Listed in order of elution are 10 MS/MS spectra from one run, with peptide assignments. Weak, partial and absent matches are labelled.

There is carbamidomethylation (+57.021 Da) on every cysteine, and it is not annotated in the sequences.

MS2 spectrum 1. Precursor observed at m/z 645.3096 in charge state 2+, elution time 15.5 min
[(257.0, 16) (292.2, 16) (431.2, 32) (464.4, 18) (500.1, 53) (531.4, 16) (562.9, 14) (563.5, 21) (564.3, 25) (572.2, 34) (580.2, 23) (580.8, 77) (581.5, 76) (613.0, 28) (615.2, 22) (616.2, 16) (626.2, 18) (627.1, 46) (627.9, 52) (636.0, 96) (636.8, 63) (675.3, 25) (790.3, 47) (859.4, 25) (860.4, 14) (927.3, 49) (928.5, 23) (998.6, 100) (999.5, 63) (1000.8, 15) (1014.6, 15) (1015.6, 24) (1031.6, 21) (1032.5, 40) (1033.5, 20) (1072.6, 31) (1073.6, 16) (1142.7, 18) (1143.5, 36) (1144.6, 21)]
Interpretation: YKAHDEN[Deamidated]NVAK
Confidence in the match: high
Mods: deamidation on N7 | Backbone bonds with an ion: 6 of 10 | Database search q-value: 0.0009 | Order not fixed by the main ion series: Y1-K2, E6-N7, N8-A10
Assigned peaks: 292.2 -> b2, 431.2 -> y4, 464.4 -> y8++, 500.1 -> b4 or y9++, 572.2 -> b10++, 615.2 -> b5, 636.0 -> prec-H2O++, 675.3 -> y6, 790.3 -> y7, 859.4 -> b7, 860.4 -> b7 13C, 927.3 -> y8, 928.5 -> y8 13C, 998.6 -> y9, 999.5 -> y9 13C, 1143.5 -> b10, 1144.6 -> b10 13C

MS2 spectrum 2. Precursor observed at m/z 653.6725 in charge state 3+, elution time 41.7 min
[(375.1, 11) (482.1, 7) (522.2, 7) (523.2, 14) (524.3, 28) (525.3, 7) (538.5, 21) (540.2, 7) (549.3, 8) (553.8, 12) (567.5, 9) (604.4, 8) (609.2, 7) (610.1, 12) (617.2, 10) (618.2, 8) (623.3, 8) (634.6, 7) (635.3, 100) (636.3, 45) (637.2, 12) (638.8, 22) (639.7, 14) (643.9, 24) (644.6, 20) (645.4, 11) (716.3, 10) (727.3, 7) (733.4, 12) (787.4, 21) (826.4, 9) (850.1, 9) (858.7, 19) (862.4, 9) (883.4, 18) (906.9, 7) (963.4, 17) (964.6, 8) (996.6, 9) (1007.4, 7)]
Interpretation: SRPEVASVGLTEEEAKEK
Confidence in the match: high
Mods: none | Backbone bonds with an ion: 9 of 17 | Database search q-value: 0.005 | Order not fixed by the main ion series: S1-R2, P3-S7, E14-E17
Assigned peaks: 482.1 -> y8++, 549.3 -> b11++, 567.5 -> y10++, 604.4 -> y5, 617.2 -> y11++, 623.3 -> b6-NH3, 716.3 -> y6-NH3, 727.3 -> b7, 733.4 -> y6, 826.4 -> b8, 858.7 -> y16++, 862.4 -> y7, 883.4 -> b9, 906.9 -> b17++, 963.4 -> y8, 964.6 -> y8 13C, 996.6 -> b10

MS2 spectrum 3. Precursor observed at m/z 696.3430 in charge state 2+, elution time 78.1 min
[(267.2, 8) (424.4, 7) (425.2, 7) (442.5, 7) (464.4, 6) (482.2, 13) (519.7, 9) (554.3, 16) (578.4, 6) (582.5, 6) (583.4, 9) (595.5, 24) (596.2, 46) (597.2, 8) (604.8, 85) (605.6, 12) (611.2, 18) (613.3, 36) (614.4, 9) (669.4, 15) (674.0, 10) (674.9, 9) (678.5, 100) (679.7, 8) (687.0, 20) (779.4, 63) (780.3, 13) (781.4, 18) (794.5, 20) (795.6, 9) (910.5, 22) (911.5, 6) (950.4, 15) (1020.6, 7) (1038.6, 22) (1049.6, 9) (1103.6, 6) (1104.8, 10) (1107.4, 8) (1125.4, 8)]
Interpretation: QLTVGNPAEQSTF
Confidence in the match: high
Mods: none | Backbone bonds with an ion: 7 of 12 | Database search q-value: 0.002 | Order not fixed by the main ion series: Q1-T3, G5-N6, P7-A8, T12-F13
Assigned peaks: 267.2 -> y2, 424.4 -> b4-H2O, 425.2 -> b4-NH3, 482.2 -> y4 or b5-NH3, 596.2 -> b6-NH3, 597.2 -> b6-NH3 13C, 611.2 -> y5, 613.3 -> b6, 614.4 -> b6 13C, 779.4 -> y7, 780.3 -> y7 13C, 781.4 -> b8, 910.5 -> b9, 911.5 -> b9 13C, 950.4 -> y9, 1020.6 -> b10-H2O, 1038.6 -> b10, 1049.6 -> y10

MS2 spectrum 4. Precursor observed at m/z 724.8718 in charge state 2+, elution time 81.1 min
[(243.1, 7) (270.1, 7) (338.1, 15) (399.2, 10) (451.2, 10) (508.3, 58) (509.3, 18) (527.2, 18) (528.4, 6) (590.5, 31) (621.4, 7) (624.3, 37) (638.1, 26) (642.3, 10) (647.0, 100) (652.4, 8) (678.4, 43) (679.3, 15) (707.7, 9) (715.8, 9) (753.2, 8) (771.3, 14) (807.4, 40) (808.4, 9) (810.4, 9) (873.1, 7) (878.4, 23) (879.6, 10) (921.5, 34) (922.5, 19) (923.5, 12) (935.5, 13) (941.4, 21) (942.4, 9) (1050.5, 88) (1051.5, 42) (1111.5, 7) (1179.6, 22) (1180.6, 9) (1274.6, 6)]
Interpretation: GVLEN[Deamidated]GAEGIGLYR
Confidence in the match: high
Mods: deamidation on N5 | Backbone bonds with an ion: 11 of 13 | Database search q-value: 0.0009 | Order not fixed by the main ion series: G1-V2, Y13-R14
Assigned peaks: 270.1 -> b3, 338.1 -> y2, 399.2 -> b4, 451.2 -> y3, 508.3 -> y4, 509.3 -> y4 13C, 590.5 -> y11++, 621.4 -> y5, 624.3 -> b7-H2O, 642.3 -> b7, 647.0 -> y12++, 678.4 -> y6, 679.3 -> y6 13C, 715.8 -> prec-H2O++, 753.2 -> b8-H2O, 771.3 -> b8, 807.4 -> y7, 808.4 -> y7 13C, 810.4 -> b9-H2O, 878.4 -> y8, 935.5 -> y9, 941.4 -> b10, 942.4 -> b10 13C, 1050.5 -> y10, 1051.5 -> y10 13C, 1111.5 -> b12, 1179.6 -> y11, 1180.6 -> y11 13C

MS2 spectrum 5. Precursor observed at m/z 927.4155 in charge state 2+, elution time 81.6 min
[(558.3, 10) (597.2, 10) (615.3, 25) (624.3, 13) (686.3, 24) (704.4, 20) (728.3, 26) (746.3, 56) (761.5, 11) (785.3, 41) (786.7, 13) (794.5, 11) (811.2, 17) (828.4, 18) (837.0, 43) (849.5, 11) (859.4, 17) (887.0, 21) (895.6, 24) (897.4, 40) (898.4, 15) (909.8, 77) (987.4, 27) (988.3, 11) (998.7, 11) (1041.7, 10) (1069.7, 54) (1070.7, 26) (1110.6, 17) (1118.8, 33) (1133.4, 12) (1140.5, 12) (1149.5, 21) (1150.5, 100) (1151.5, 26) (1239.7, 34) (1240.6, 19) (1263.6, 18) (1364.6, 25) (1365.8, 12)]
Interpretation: TFIQTIYKDEN[Deamidated]GNM[Oxidation]Y
Confidence in the match: medium
Could also be: TFIQTIYKDENGN[Deamidated]M[Oxidation]Y (very low)
Assigned peaks, taking the likeliest candidate: 597.2 -> y5-H2O, 615.3 -> y5, 704.4 -> b6, 837.0 -> b14++, 849.5 -> b7-H2O, 859.4 -> y7, 987.4 -> y8, 988.3 -> y8 13C, 1110.6 -> b9, 1150.5 -> y9, 1151.5 -> y9 13C, 1239.7 -> b10, 1240.6 -> b10 13C, 1263.6 -> y10, 1364.6 -> y11, 1365.8 -> y11 13C

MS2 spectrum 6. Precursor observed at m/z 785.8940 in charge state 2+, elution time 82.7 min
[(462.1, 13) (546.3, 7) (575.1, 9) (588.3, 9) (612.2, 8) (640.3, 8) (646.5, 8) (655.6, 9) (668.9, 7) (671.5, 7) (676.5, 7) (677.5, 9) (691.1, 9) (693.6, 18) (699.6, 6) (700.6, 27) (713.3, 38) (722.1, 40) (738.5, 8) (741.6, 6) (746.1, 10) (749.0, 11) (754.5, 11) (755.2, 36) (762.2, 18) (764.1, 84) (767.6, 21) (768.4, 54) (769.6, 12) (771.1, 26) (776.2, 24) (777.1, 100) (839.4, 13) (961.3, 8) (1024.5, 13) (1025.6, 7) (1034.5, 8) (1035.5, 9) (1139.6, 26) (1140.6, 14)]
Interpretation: LAFVDGQTYITDAR isolated at M+1
Confidence in the match: low
Could also be: LAFVDGQ[Deamidated]TYITDAR (very low)
Assigned peaks, taking the likeliest candidate: 462.1 -> y4, 546.3 -> b5, 575.1 -> y5, 693.6 -> y12++, 713.3 -> b7-H2O, 738.5 -> y6, 776.2 -> prec-H2O++, 839.4 -> y7, 1024.5 -> y9, 1025.6 -> y9 13C, 1139.6 -> y10, 1140.6 -> y10 13C

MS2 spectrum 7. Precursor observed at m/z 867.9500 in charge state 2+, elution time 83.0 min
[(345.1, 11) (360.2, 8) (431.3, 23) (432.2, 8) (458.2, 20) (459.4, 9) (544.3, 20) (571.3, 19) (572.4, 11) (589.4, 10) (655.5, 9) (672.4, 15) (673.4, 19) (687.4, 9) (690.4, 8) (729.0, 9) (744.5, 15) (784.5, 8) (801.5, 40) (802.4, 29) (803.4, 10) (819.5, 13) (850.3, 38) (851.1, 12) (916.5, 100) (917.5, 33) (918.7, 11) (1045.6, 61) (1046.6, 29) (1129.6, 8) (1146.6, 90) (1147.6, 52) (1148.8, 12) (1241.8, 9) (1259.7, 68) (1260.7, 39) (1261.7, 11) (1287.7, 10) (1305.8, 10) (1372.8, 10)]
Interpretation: FNTILTEN[Deamidated]GAEIANVK
Confidence in the match: high
Mods: deamidation on N8 | Backbone bonds with an ion: 10 of 15 | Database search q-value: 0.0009 | Order not fixed by the main ion series: F1-T3, A10-E11, N14-K16
Assigned peaks: 345.1 -> b3-H2O, 360.2 -> y3, 431.3 -> y4, 432.2 -> y4 13C, 458.2 -> b4-H2O, 544.3 -> y5, 571.3 -> b5-H2O, 589.4 -> b5, 655.5 -> y6-H2O, 672.4 -> b6-H2O, 673.4 -> y6 or b6-NH3, 690.4 -> b6, 744.5 -> y7, 784.5 -> y8-NH3, 801.5 -> y8, 819.5 -> b7, 916.5 -> y9, 917.5 -> y9 13C, 1045.6 -> y10, 1046.6 -> y10 13C, 1129.6 -> y11-NH3, 1146.6 -> y11, 1147.6 -> y11 13C, 1241.8 -> y12-H2O, 1259.7 -> y12, 1260.7 -> y12 13C, 1287.7 -> b12-NH3, 1372.8 -> y13

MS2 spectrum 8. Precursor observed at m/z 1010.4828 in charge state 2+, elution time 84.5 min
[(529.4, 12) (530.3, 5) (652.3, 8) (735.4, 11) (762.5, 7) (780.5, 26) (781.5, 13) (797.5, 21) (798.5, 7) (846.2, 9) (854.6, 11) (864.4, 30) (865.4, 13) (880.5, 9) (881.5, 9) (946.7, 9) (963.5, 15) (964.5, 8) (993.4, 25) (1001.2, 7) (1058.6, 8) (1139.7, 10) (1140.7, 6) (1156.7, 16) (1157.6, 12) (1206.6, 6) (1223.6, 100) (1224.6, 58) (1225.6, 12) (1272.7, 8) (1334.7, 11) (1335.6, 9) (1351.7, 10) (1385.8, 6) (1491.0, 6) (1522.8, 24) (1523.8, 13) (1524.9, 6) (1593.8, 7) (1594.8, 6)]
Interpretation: LAELAGNQPYVENNGHFF
Confidence in the match: fairly high
Mods: none | Backbone bonds with an ion: 7 of 17 | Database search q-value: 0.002 | Order not fixed by the main ion series: L1-L4, G6-N7, P9-Y10, N13-F18
Assigned peaks: 652.3 -> b7-NH3, 735.4 -> y6, 780.5 -> b8-NH3, 781.5 -> b8-NH3 13C, 797.5 -> b8, 798.5 -> b8 13C, 864.4 -> y7, 865.4 -> y7 13C, 963.5 -> y8, 964.5 -> y8 13C, 1139.7 -> b11-NH3, 1140.7 -> b11-NH3 13C, 1156.7 -> b11, 1157.6 -> b11 13C, 1206.6 -> y10-NH3, 1223.6 -> y10, 1224.6 -> y10 13C, 1334.7 -> y11-NH3, 1335.6 -> y11-NH3 13C, 1351.7 -> y11, 1522.8 -> y13, 1523.8 -> y13 13C, 1593.8 -> y14, 1594.8 -> y14 13C

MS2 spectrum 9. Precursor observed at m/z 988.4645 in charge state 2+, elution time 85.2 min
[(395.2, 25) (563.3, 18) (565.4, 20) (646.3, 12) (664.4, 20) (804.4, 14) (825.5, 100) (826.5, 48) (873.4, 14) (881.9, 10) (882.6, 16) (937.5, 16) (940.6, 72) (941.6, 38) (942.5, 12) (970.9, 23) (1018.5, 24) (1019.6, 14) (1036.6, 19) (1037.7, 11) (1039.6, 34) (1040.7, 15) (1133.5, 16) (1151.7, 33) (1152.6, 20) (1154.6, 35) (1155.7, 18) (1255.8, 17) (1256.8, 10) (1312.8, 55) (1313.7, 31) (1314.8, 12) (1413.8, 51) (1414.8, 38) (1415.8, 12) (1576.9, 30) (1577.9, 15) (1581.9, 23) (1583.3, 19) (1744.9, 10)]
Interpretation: AAAWYTGTDVDPYGLYGR
Confidence in the match: high
Mods: none | Backbone bonds with an ion: 12 of 17 | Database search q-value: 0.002 | Order not fixed by the main ion series: P12-Y13, G14-L15, G17-R18
Assigned peaks: 395.2 -> y3, 563.3 -> b5, 565.4 -> y5, 646.3 -> b6-H2O, 664.4 -> b6, 804.4 -> b8-H2O, 825.5 -> y7, 826.5 -> y7 13C, 881.9 -> y15++, 937.5 -> b9, 940.6 -> y8, 941.6 -> y8 13C, 1018.5 -> b10-H2O, 1019.6 -> b10-H2O 13C, 1036.6 -> b10, 1037.7 -> b10 13C, 1039.6 -> y9, 1040.7 -> y9 13C, 1133.5 -> b11-H2O, 1151.7 -> b11, 1152.6 -> b11 13C, 1154.6 -> y10, 1155.7 -> y10 13C, 1255.8 -> y11, 1256.8 -> y11 13C, 1312.8 -> y12, 1313.7 -> y12 13C, 1413.8 -> y13, 1414.8 -> y13 13C, 1576.9 -> y14, 1577.9 -> y14 13C, 1581.9 -> b15, 1744.9 -> b16

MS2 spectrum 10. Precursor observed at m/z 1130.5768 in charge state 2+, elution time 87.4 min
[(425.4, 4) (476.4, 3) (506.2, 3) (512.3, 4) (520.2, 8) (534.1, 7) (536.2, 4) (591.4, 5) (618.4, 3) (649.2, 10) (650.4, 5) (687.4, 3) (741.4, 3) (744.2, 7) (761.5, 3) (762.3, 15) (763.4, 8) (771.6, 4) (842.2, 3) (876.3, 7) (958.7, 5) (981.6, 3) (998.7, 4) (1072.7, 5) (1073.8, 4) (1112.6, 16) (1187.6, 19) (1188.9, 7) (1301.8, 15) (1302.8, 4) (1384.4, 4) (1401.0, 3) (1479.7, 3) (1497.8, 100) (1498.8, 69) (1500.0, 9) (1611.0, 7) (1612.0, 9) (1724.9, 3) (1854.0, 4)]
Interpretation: DAGYEIIPVNPTIDEWEGIK isolated at M+1
Confidence in the match: low
Could also be: DAGYEIIPVN[Deamidated]PTIDEWEGIK (low)
Assigned peaks, taking the likeliest candidate: 536.2 -> b5, 649.2 -> b6, 650.4 -> b6 13C, 761.5 -> y6, 762.3 -> b7, 763.4 -> b7 13C, 876.3 -> y7, 958.7 -> b9, 1187.6 -> y10, 1301.8 -> y11, 1302.8 -> y11 13C, 1479.7 -> y13-H2O, 1497.8 -> y13, 1611.0 -> y14

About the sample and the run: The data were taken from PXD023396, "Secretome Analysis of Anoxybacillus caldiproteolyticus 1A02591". The sample under study is from Thermaerobacillus caldiproteolyticus. Secreted proteases of a thermophilic deep-sea hydrothermal vent bacterium were surveyed to understand its role in organic nitrogen degradation. The strain was grown in casein medium and the culture supernatant proteome was analysed in a single run. Sample details: strain: 1A02591; material: culture supernatant (secretome); medium: casein medium (0.3% casein, 0.2% yeast extract, artificial seawater, pH 7.5); time: 12 h growth at 55°C; extract: TCA/acetone precipitated proteins, trypsin digest; genome: JAEILW000000000. Protein digestion was performed with trypsin. The instrument in this experiment was LTQ Orbitrap Elite; ions were fragmented by CID. Fragment masses are of low resolution, good to about 0.5 m/z.